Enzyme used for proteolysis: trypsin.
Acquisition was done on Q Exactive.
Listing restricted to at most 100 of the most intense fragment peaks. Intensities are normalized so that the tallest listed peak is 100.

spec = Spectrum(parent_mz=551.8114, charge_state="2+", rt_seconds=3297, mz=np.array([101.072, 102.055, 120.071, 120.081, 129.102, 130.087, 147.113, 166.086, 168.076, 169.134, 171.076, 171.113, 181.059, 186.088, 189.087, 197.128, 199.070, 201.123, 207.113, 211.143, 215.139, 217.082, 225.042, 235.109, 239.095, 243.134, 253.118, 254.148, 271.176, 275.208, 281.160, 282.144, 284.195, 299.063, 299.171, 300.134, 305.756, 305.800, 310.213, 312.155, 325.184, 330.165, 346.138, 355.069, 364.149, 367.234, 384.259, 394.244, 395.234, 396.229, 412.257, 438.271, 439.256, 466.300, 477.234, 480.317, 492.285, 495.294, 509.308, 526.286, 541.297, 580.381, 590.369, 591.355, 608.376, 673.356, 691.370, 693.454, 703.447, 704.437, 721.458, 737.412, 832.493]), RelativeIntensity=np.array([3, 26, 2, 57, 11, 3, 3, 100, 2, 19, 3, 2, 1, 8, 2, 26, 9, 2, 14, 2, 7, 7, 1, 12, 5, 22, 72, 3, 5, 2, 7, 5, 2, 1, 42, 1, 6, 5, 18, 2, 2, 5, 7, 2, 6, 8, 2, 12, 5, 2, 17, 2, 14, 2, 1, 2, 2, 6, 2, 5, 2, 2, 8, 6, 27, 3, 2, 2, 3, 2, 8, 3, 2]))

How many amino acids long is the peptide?
Peptide length = 10 residues.

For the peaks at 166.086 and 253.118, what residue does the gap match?
Between the peaks lies a gap of 87.032, matching serine (S), for which the residue mass is 87.032.

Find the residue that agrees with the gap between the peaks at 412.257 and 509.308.
The step is 97.051; proline (P) has residue mass 97.053 and matches it.

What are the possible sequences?
QGLLPVLESF
Match probability: 0.99
Competing matches: -

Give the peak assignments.
101.072: a1 | 102.055: Imm-E | 120.081: Imm-F | 166.086: y1 | 168.076: b2-H2O | 169.134: int PV-CO | 171.113: int GL | 186.088: b2 | 189.087: int ES-CO | 197.128: int PV | 199.070: int ES-H2O | 211.143: int LP | 215.139: int LE-CO | 217.082: int ES | 235.109: y2-H2O | 243.134: int LE | 253.118: y2 | 271.176: a3 | 281.160: b3-H2O | 282.144: b3-NH3 | 284.195: int GLL | 299.171: b3 | 310.213: int LPV | 312.155: int LES-H2O | 330.165: int LES | 364.149: y3-H2O | 384.259: a4 | 394.244: b4-H2O | 412.257: b4 | 439.256: int PVLE | 477.234: y4-H2O | 492.285: b5-NH3 | 509.308: b5 | 526.286: int PVLES | 580.381: a6 | 590.369: b6-H2O | 591.355: b6-NH3 | 608.376: b6 | 673.356: y6-H2O | 691.370: y6 | 703.447: b7-H2O | 704.437: b7-NH3 | 721.458: b7 | 832.493: b8-H2O

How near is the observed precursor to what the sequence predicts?
Theory gives m/z 551.8108; the error is then +1.1 ppm.

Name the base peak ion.
The signal at m/z 166.086 corresponds to y1, namely the last residue (F), charge 1+.